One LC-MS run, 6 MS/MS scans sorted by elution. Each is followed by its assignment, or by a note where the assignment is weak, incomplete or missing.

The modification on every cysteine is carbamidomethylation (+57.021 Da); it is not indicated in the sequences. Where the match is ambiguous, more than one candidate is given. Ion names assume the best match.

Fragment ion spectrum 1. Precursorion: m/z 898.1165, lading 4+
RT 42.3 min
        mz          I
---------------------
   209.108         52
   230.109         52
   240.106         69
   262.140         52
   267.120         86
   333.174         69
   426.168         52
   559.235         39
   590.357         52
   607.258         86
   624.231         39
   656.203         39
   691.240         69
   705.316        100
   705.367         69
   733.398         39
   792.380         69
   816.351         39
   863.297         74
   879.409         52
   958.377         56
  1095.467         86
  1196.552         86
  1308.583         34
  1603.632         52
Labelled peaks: 262.140 y2 +DK; 333.174 y3 +A; 705.316 y7; 792.380 y8 +S; 879.409 y9 +S; 1095.467 y11 +SE; 1196.552 y12 +T; 607.258 b5; 1308.583 y13-17
Top hit: TNFDEYESEETQTQMDSGGNETSESSDGSLADK with an M+1 precursor
Estimated probability: 50%
Close rivals: TNFDEYESEETQTQMDSGGN[+0.9840]ETSESSDGSLADK (15%); TN[+0.9840]FDEYESEETQTQMDSGGNETSESSDGSLADK (10%); TNFDEYESEETQ[+0.9840]TQMDSGGNETSESSDGSLADK (5%)
The 1 Da shift has two readings: isotope or deamidation.
Observed mass: 3588.437 Da (M+1 peak)

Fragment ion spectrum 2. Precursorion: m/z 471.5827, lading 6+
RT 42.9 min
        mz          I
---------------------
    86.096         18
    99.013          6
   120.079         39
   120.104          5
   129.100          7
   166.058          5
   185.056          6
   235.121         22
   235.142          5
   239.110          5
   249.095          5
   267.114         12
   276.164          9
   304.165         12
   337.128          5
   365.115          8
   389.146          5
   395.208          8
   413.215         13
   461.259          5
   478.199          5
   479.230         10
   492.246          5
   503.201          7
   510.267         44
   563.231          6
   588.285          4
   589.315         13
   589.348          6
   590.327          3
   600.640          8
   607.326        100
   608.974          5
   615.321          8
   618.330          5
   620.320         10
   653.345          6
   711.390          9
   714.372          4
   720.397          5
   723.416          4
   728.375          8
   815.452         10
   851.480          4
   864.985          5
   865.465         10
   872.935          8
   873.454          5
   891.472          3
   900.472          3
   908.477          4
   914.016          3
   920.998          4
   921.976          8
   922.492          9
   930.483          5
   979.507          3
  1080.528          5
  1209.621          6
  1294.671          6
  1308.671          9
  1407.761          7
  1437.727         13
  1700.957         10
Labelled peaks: 276.164 y2 +EK; 413.215 y3 +H; 510.267 y4 +P; 607.326 y5 +P; 304.165 y5^2; 720.397 y6 +I; 492.246 b13^3; 620.320 b17^3; 979.507 b18^2 +V; 653.345 b18^3; 129.100 y1-18; 395.208 y3-18; 589.315 y5-18; 1700.957 y15-17; 920.998 b17-18^2; 235.121 internal-PH; 267.114 internal-HE; 86.096 immonium L/I; 120.079 immonium F; 590.327 y5-18 M+1
Top hit: NN[+0.9840]GHLIEGDRPNRGEVVVFIPPHEK
Estimated probability: 65%
Close rivals: N[+0.9840]NGHLIEGDRPNRGEVVVFIPPHEK (10%); NNGHLIEGDRPN[+0.9840]RGEVVVFIPPHEK (5%)
These differ only in where the modification sits.
Observed mass: 2823.453 Da

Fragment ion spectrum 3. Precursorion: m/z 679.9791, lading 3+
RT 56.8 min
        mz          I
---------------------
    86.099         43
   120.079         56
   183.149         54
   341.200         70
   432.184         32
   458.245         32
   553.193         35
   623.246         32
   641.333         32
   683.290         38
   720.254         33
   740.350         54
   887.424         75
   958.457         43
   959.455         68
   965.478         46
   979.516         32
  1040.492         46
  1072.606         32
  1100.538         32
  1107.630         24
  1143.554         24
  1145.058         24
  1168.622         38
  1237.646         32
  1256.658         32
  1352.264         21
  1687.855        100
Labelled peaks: 341.200 y3 +HGK; 740.350 y6 +DFH; 887.424 y7 +F; 958.457 y8 +A; 1168.622 y10 +PI; 1687.855 y15; 1237.646 y11-18; 86.099 immonium L/I; 120.079 immonium F; 959.455 y8 M+1
Top hit: DSM[+15.9949]GDFLSPIAFDFHHGK with an M+1 precursor
Estimated probability: 90%
PTMs: oxidation on M3 | Formula: C92H129N23O28S | Share of listed intensity explained: 49% | Bonds covered: 6 of 17 | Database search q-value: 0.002 | Observed mass: 2036.915 Da (M+1 peak) | Residues whose order the peaks leave open: D1-M3, G4-S8, P9-I10, D13-H15, H16-K18

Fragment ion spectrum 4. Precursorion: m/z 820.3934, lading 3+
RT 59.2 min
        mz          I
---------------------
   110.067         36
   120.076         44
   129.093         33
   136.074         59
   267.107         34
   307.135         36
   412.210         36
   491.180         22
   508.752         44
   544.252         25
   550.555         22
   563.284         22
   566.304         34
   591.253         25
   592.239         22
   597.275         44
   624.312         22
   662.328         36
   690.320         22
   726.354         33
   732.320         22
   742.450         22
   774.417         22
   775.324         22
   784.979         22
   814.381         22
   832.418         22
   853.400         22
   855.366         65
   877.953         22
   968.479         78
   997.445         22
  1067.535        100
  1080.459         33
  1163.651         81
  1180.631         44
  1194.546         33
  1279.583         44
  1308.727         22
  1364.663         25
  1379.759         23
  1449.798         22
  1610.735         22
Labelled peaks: 597.275 y5; 726.354 y6 +E; 855.366 y7 +E; 968.479 y8 +L; 1067.535 y9 +V; 1180.631 y10 +L; 1308.727 y12 +GA; 1379.759 y13 +A; 591.253 b5; 690.320 b6 +V; 1080.459 b10; 1279.583 b13 +AGA; 774.417 y15-18^2; 662.328 a6; 814.381 p-18^3; 136.074 immonium Y
Top hit: DRN[+0.9840]GFVM[+15.9949]GEGAGALVLEEYESAK
Estimated probability: 85%
PTMs: deamidation on N3 and oxidation on M7 | Formula: C105H163N27O39S | Share of listed intensity explained: 46% | Bonds covered: 10 of 22 | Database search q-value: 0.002 | Observed mass: 2458.158 Da | Residues whose order the peaks leave open: D1-F5, M7-G10, G12-A13, Y19-K23

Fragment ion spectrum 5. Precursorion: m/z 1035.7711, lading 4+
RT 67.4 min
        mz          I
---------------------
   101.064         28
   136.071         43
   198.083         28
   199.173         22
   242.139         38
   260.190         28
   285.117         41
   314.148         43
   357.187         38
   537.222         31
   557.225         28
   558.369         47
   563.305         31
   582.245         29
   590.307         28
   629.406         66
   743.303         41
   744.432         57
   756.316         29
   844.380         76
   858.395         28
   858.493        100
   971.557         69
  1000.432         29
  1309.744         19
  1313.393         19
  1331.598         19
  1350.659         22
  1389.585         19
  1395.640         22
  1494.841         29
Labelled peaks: 558.369 y5; 629.406 y6 +A; 744.432 y7 +N[+0.9840]; 858.493 y8 +N; 971.557 y9 +L; 1309.744 y12-17; 1494.841 y14-17; 557.225 b7-18; 743.303 b9-18; 314.148 internal-QGQ
Top hit: NGASGTSDATGQNGQTYSQSAIQYLQGQQNILNN[+0.9840]AANLLK
Estimated probability: 55%
Observed mass: 4139.055 Da

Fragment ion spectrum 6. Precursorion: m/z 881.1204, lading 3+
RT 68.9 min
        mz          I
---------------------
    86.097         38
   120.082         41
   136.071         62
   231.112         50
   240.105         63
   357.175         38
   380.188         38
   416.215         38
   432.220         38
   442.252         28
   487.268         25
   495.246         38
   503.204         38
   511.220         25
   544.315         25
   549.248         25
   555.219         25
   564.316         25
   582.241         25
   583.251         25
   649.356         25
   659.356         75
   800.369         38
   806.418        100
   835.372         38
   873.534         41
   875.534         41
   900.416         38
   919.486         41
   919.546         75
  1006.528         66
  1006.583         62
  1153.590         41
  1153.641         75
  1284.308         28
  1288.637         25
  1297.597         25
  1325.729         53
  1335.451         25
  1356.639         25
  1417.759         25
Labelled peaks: 432.220 y3 +QER; 659.356 y5 +NI; 806.418 y6 +F; 919.486 y7 +L; 1006.528 y8 +S; 1153.590 y9 +F; 1325.729 y11 +TA; 495.246 y8-17^2; 1297.597 b13-18; 86.097 immonium L/I; 120.082 immonium F
Top hit: KNGALISMENGEATAFSLFNIQER with an M+1 precursor
Estimated probability: 45%
Close rivals: KN[+0.9840]GALISMENGEATAFSLFNIQER (25%); KNGALISMEN[+0.9840]GEATAFSLFNIQER (20%)
The 1 Da shift has two readings: isotope or deamidation.
Observed mass: 2640.339 Da (M+1 peak)

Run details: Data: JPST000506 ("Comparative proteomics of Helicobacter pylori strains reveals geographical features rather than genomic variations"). Sample details: organism: Helicobacter pylori. Protein cleavage by trypsin.